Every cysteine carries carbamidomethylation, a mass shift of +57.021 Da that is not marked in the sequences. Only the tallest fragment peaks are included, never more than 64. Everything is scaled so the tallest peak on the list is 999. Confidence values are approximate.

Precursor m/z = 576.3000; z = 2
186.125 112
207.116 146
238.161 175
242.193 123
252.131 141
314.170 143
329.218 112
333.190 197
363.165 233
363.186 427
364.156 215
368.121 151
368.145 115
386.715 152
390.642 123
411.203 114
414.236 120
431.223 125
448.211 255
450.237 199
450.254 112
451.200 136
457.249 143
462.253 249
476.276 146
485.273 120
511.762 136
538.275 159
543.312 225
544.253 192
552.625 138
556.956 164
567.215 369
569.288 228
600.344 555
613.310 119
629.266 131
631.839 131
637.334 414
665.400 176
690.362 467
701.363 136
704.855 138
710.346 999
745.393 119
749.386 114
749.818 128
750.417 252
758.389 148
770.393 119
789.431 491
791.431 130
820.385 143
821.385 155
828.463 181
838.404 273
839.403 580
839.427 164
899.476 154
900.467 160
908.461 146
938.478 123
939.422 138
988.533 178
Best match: YAQVDVIKSE
Reliability: very strong
Modifications: none | Formula: C51H82N12O18 | Calculated mass: 1150.5870 Da | Precursor error: -1.4 ppm | Matched intensity: 18% | Backbone bonds with an ion: 4 of 9 | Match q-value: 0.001 | From protein: Polyribonucleotide nucleotidyltransferase (pnp, Q8X9M3) | Organism: Escherichia coli | Termini: one end was not made by the enzyme
Identified fragments: 363.19 y3, 690.36 y6, 789.43 y7, 988.53 y9, 363.17 b3, 899.48 y8-H2O, 450.25 b8-H2O^2, 314.17 internal VDV, 329.22 internal IKS

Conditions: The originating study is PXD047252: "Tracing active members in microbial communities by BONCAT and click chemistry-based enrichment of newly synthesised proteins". Species listed for the study: Saccharomyces cerevisiae and Escherichia coli str. K-12 substr. W3110. Experimental condition: extract: newly synthesised protein eluate (amino acid-blocked streptavidin beads). Peptides were produced with trypsin as the protease. Spectrometer: Bruker Daltonics timsTOF series.